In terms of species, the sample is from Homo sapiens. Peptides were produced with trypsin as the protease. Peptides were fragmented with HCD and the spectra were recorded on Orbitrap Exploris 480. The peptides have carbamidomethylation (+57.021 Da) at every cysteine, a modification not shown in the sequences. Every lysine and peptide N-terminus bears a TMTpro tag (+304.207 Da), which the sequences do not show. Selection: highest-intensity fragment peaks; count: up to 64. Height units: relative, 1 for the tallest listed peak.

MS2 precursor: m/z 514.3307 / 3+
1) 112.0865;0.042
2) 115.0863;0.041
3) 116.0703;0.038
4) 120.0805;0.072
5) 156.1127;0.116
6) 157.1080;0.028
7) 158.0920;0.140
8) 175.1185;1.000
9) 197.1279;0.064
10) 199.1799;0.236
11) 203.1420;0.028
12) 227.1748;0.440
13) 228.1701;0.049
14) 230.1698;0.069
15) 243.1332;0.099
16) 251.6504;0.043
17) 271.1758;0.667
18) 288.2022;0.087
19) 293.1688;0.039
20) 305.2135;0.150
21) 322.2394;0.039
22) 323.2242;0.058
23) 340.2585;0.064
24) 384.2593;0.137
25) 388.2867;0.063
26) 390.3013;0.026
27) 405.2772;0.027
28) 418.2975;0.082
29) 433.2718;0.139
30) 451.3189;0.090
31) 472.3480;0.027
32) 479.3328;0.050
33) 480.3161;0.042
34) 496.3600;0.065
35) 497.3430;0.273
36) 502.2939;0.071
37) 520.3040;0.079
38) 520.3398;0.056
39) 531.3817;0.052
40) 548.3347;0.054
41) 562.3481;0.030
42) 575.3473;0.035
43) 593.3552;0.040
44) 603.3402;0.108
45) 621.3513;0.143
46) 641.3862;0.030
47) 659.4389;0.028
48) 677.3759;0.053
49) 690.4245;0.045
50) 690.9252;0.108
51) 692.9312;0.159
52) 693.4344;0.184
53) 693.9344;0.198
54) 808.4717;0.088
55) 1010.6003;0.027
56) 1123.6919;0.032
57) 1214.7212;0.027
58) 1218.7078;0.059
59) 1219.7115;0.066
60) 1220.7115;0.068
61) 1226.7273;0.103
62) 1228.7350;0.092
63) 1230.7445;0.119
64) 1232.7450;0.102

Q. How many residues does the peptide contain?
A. 8 amino acid residues.

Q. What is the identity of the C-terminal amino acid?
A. Residue: arginine (R).

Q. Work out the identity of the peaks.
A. 112.0865 imm(R-NH3) | 120.0805 imm(F) | 157.1080 y1-H2O | 158.0920 y1-NH3 | 175.1185 y1 | 305.2135 cleaved tag | 390.3013 a1 | 418.2975 b1 | 531.3817 b2 | 562.3481 y7^2 | 659.4389 b3 | 1010.6003 y6 | 1123.6919 y7

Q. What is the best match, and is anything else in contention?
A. ILQAGFKR [very likely, 90%]